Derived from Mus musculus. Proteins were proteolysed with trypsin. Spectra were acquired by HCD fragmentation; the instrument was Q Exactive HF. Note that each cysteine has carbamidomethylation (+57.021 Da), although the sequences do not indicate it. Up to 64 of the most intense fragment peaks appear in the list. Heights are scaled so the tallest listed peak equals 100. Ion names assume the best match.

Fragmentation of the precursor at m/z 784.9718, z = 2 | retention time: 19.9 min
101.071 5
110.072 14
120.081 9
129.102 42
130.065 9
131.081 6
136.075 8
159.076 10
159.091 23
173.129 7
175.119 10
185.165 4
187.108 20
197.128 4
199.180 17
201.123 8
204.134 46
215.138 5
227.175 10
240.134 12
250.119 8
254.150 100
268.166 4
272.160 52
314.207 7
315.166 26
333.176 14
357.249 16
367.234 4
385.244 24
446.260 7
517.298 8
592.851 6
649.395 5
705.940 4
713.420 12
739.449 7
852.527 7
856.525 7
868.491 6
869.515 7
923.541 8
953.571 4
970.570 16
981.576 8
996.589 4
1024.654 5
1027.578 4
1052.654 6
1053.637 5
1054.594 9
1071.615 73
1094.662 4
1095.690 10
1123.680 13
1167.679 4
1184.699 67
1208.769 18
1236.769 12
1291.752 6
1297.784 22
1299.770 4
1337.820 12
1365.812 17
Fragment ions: none
Hits: not identified
Precursor neutral mass: 1567.929 Da